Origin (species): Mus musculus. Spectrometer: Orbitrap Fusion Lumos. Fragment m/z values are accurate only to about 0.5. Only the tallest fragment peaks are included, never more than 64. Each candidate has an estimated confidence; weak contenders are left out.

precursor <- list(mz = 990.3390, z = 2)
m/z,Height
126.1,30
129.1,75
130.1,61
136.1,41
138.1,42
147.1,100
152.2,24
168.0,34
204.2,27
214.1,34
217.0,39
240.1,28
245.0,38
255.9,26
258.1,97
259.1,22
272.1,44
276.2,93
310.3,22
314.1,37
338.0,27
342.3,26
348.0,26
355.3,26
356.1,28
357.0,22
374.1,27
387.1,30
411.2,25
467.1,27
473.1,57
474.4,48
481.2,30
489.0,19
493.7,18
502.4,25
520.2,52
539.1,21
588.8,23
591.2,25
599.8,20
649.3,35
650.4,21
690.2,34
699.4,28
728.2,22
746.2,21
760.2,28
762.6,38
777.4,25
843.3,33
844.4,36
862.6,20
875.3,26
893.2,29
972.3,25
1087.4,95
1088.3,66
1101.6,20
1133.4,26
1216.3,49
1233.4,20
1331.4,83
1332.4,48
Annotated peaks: y1 147.1, y2 276.2, y4 520.2, y5 649.3, y7 893.2, y12 2+ 762.6, b6 728.2, b7 843.3, b8 972.3, b9 1087.4, b10 1216.3, b11 1331.4, y1-H2O 129.1, y3-NH3 374.1, y6-H2O 746.2, y7-H2O 875.3, a3 314.1, b9 M+1 1088.3, b11 M+1 1332.4
Assignment: (-h2o)-EDDDDRDEDEDEEDEK [0.99]
Mods: dehydration on the N-terminus; Molecular formula: C74H106N20O44; Calculated monoisotopic mass: 1978.6672 Da; Precursor mass error: -1.9 ppm; Protein: Calreticulin (Calr, P14211); Species: Mus musculus; Precursor neutral mass: 1978.663 Da